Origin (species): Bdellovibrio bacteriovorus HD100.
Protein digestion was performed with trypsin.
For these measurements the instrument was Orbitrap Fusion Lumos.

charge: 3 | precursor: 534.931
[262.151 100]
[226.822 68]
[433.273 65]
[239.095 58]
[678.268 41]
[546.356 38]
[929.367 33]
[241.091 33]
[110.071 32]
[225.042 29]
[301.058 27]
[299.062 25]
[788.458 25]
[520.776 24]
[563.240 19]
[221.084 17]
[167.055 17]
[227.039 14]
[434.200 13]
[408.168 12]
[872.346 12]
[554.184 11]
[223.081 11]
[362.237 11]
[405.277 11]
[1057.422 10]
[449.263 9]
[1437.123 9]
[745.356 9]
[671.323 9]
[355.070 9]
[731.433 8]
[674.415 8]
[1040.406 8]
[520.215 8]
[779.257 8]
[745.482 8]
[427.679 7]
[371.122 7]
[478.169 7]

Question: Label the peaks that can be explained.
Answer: 262.151 = y2 +SR | 434.200 = y4 +GD | 563.240 = y5 +E | 678.268 = y6 +D | 408.168 = y7++ +H | 872.346 = y8 +G | 929.367 = y9 +G | 1057.422 = y10 +Q | 362.237 = b1 +(+304.21)-G | 433.273 = b2 +A | 546.356 = b3 +L | 674.415 = b4 +Q | 731.433 = b5 +G | 788.458 = b6 +G | 520.776 = b8++ +HD | 671.323 = b11++ +EGD | 1040.406 = y10-NH3 | 520.215 = y10-H2O++ | 405.277 = a2 | 110.071 = imm. H

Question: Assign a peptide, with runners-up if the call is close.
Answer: (+304.21)-GALQGGHDEGDSR
Assignment confidence: 99%

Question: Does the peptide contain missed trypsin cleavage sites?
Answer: Zero missed sites.

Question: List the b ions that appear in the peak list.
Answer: b1, b2, b3, b4, b5, b6, b8 and b11.

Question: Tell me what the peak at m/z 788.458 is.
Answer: m/z 788.458 is b6: the first 6 residues (GALQGG), charge 1+.